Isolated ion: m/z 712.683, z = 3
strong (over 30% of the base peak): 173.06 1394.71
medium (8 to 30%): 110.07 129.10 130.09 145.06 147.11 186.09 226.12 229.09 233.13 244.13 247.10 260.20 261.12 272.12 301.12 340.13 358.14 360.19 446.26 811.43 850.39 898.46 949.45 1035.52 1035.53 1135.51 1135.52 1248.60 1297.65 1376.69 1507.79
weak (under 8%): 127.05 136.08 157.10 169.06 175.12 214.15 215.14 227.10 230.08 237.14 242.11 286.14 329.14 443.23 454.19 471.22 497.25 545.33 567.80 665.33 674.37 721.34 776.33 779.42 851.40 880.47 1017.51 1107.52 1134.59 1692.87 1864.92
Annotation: y(1) +K 147.11, y(2) +I 260.20, y(4) +GE 446.26, y(5) +V 545.33, y(6) +E 674.37, y(7) +H 811.43, y(8) +S 898.46, y(9) +H 1035.52, y(10) +V 1134.59, y(10)^2 567.80, y(11) +Y 1297.65, y(12) +P 1394.71, y(13) +I 1507.79, y(15) +GQ 1692.87, y(17) +GD 1864.92, b(2) +DG 173.06, b(3) +V 272.12, b(4) +G 329.14, y(1)-18 129.10, y(1)-17 130.09, y(9)-18 1017.51, y(12)-18 1376.69, a(2) 145.06, a(3) 244.13, int(GV) 157.10, int(GQ) 186.09, int(GDG) 230.08, int(PY-28) 233.13, int(VH) 237.14, int(PY) 261.12, int(EVG) 286.14, int(DGQ) 301.12, int(GDGQ) 358.14, int(PYV) 360.19, int(PYVH) 497.25, int(PYVHSH) 721.34, Imm-H 110.07, Imm-Y 136.08
Rank 1: DGVGDGQIPYVHSHEVGEIK (confidence 99%)
Modifications: none | Elemental formula: C93H142N26O32 | Theoretical neutral mass: 2135.0283 Da | Intensity explained: 74% | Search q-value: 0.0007 | Source protein: Piwi-like protein Siwi (LOC118265711, A0A2H1VJ96) | Measured neutral mass: 2135.027 Da

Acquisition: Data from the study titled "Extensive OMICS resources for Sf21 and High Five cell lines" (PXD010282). The study covers Spodoptera frugiperda and Trichoplusia ni. The digest was prepared with trypsin. These are deconvoluted peaks, so an ion of higher charge, the precursor included, can appear at its 1+ m/z.